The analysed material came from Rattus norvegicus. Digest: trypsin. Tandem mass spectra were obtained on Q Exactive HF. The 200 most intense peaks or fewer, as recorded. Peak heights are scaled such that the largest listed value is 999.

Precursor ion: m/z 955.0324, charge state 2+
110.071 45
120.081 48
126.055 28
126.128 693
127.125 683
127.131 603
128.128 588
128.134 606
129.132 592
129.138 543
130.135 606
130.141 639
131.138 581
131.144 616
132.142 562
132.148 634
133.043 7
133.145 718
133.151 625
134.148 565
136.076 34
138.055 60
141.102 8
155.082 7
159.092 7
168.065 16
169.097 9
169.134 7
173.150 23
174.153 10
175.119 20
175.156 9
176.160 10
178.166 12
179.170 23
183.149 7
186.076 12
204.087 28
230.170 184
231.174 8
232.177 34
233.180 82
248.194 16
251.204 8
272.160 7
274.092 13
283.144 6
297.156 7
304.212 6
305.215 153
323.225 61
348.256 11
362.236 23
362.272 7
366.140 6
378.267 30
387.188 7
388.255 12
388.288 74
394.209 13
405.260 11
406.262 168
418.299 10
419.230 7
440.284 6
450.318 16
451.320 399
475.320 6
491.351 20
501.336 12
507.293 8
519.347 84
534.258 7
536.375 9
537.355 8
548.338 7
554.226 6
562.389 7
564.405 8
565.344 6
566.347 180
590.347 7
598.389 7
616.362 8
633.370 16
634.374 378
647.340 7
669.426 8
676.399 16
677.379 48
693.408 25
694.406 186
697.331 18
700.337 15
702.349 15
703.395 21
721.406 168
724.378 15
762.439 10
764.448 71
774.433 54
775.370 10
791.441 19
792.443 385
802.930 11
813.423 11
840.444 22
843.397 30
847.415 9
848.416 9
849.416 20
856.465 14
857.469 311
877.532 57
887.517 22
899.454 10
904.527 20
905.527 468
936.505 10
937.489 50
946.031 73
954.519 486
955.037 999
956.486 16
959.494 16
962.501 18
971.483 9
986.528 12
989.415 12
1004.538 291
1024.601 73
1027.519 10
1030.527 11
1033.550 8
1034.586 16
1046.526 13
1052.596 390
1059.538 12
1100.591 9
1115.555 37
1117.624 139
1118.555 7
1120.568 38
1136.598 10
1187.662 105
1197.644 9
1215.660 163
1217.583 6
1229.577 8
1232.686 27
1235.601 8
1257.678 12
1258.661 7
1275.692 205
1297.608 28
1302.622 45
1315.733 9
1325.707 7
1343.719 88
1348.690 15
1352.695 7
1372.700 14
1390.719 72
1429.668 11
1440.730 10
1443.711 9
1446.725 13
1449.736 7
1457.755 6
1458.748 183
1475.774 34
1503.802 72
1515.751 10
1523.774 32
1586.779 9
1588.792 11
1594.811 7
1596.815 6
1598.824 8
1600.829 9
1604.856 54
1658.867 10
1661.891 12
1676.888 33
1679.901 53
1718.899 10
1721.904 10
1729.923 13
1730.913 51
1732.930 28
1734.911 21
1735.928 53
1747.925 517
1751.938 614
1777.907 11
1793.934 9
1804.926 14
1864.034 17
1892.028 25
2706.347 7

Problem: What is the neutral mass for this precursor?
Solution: 1908.050 Da, found by subtracting 1.00728 from the m/z and multiplying the difference by 2.

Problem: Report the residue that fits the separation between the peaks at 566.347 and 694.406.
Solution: The gap amounts to 128.059; the matching residue is glutamine (Q) at residue mass 128.059.

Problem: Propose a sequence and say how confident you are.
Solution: [+304.2071]-TLDSALFYQDK[+304.2071] - 99%

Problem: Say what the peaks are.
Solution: 120.081: imm. F | 126.128: tag reporter | 127.125: tag reporter | 127.131: tag reporter | 128.128: tag reporter | 128.134: tag reporter | 129.132: tag reporter | 129.138: tag reporter | 130.135: tag reporter | 130.141: tag reporter | 131.138: tag reporter | 131.144: tag reporter | 132.142: tag reporter | 132.148: tag reporter | 133.145: tag reporter | 133.151: tag reporter | 134.148: tag reporter | 136.076: imm. Y | 272.160: internal SAL | 305.215: tag ion | 378.267: a1 | 387.188: internal LDSA | 406.262: b1 | 419.230: internal SALF | 451.320: y1 | 491.351: a2 | 501.336: b2-18 | 519.347: b2 | 548.338: y2-18 | 554.226: internal FYQD | 566.347: y2 | 616.362: b3-18 | 634.374: b3 | 676.399: y3-18 | 677.379: y3-17 | 693.408: a4 | 694.406: y3 | 703.395: b4-18 | 721.406: b4 | 764.448: a5 | 774.433: b5-18 | 792.443: b5 | 840.444: y4-17 | 857.469: y4 | 877.532: a6 | 887.517: b6-18 | 905.527: b6 | 946.031: parent-18^2 | 955.037: parent^2 | 986.528: y5-18 | 1004.538: y5 | 1024.601: a7 | 1034.586: b7-18 | 1052.596: b7 | 1100.591: y6-17 | 1117.624: y6 | 1187.662: a8 | 1197.644: b8-18 | 1215.660: b8 | 1257.678: y8-18 | 1258.661: y8-17 | 1275.692: y8 | 1325.707: b9-18 | 1343.719: b9 | 1372.700: y9-18 | 1390.719: y9 | 1440.730: b10-18 | 1458.748: b10 | 1503.802: y10